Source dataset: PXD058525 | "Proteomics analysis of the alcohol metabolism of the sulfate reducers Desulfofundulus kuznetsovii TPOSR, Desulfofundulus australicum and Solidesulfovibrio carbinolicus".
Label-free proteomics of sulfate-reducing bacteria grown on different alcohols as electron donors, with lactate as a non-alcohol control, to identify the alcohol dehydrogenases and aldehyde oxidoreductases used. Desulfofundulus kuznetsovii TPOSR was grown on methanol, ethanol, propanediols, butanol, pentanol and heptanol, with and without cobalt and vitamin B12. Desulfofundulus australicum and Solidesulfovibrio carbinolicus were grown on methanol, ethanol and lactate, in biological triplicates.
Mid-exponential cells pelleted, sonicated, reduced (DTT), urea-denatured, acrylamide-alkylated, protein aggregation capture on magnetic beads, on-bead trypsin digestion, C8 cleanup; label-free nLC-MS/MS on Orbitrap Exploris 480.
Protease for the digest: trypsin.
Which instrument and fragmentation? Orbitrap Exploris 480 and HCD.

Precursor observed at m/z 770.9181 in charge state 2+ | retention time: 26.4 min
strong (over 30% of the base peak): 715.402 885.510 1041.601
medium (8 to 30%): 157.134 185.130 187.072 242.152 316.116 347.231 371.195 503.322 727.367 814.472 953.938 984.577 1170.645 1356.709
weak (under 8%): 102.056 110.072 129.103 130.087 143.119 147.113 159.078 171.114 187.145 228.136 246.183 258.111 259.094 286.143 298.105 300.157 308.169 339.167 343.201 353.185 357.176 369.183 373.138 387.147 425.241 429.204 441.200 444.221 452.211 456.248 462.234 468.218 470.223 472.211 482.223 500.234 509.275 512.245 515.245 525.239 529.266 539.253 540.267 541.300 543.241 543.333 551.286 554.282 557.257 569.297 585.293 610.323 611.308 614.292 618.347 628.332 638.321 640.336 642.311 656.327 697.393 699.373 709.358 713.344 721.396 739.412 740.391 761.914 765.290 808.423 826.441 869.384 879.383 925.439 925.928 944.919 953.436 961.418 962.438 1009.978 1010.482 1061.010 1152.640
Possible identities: {"ALGEEGVAVPDGVTVK": "99%"}
Chemical formula: C67H113N17O24 | Calculated mass: 1539.8144 Da | Precursor mass error: +4.7 ppm | Measured neutral mass: 1539.822 Da
Annotated peaks: immonium E (102.06); y1-H2O (129.10); y1-NH3 (130.09); internal-LG-CO (143.12); y1 (147.11); a2 (157.13); internal-GE-CO (159.08); internal-LG (171.11); b2 (185.13); internal-GE (187.07); internal-GVA (228.14); b3 (242.15); y2 (246.18); internal-EE (259.09); internal-EGV (286.14); internal-GEE-H2O (298.11); internal-LGE (300.16); internal-GEE (316.12); a4 (343.20); y3 (347.23); b4-H2O (353.19); b4 (371.20); internal-GEEG (373.14); internal-LGEE (429.20); b5-H2O (482.22); b5 (500.23); y5 (503.32); a6 (529.27); b6-H2O (539.25); b6 (557.26); internal-PDGVTV (569.30); y6 (618.35); a7 (628.33); b7-H2O (638.32); b7 (656.33); y7-H2O (697.39); a8 (699.37); b8-H2O (709.36); y7 (715.40); b8 (727.37); prec-H2O++ (761.91); b9-H2O (808.42); y8 (814.47); b9 (826.44); y9 (885.51); y10 (984.58); y11 (1041.60); y12-H2O (1152.64); y12 (1170.65); y14 (1356.71)